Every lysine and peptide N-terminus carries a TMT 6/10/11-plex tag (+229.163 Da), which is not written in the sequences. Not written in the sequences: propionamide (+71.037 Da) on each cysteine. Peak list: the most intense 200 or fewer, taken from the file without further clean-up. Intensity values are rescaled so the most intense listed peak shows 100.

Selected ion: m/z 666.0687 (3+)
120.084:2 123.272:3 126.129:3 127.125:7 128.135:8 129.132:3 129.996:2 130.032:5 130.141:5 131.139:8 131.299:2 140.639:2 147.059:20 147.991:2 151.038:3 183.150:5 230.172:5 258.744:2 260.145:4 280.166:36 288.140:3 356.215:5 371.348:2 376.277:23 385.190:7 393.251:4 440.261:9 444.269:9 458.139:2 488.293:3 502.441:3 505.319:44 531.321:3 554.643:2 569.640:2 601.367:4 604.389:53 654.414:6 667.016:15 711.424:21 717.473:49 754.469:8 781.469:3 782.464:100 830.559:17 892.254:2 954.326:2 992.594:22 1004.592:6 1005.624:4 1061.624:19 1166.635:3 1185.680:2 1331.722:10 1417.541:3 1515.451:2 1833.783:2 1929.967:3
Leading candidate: DVPLGAPLCIIVEK
Estimated confidence: 99%
Alternative assignments: -
Modified residues: only the fixed ones
Elemental formula: C86[13C]8H160N18[15N]2O24S
Mass error: -0.1 ppm
Source protein: Dihydrolipoyllysine-residue acetyltransferase component of pyruvate dehydrogenase complex, mitochondrial (Dlat, Q8BMF4)
Position in protein: 282-295
Protein's organism: Mus musculus
Peak identities: [(126.129, "tag reporter"), (127.125, "tag reporter"), (128.135, "tag reporter"), (129.132, "tag reporter"), (130.141, "tag reporter"), (131.139, "tag reporter"), (230.172, "tag ion"), (260.145, "int(LC-28)"), (288.140, "int(LC)"), (376.277, "y1"), (385.190, "int(PLC)"), (444.269, "b2"), (488.293, "y2-17"), (505.319, "y2"), (604.389, "y3"), (654.414, "b4"), (711.424, "b5"), (717.473, "y4"), (754.469, "a6"), (782.464, "b6"), (830.559, "y5"), (992.594, "b8"), (1004.592, "y6"), (1166.635, "b9")]

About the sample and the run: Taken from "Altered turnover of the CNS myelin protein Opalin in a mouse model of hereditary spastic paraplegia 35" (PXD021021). The biological material was derived from Mus musculus. Recorded for this sample: material: brain myelin; mixed conditions: wild type and FA2H knockout at 6, 13 and 17 months. Digested with trypsin. Measurements were performed with LTQ Orbitrap Velos as the instrument. Note that fragments of known charge are reported as if singly charged.